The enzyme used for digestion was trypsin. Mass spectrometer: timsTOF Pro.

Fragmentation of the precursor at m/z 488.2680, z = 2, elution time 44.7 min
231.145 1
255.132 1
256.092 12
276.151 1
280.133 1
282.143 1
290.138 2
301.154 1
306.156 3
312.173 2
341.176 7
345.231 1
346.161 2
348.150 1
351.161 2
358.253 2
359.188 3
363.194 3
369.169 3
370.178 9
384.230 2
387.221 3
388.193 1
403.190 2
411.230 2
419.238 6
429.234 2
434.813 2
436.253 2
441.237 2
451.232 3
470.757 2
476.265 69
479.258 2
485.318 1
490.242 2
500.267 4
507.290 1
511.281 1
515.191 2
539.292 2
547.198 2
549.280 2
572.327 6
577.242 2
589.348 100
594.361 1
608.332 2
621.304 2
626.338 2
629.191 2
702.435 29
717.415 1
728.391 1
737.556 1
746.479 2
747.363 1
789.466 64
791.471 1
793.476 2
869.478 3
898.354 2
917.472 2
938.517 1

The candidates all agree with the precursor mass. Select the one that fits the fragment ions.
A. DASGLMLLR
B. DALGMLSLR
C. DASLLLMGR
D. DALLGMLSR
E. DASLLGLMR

E - DASLLGLMR. The matched b and y ions number 2 for A, 1 for B, 5 for C, 1 for D and 7 for E.

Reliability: almost certain
Labelled peaks:
* 256.092 = b3-18
* 306.156 = y2
* 419.238 = y3
* 476.265 = y4
* 479.258 = precursor-18^2
* 500.267 = b5
* 539.292 = b6-18
* 572.327 = y5-17
* 589.348 = y5
* 702.435 = y6
* 789.466 = y7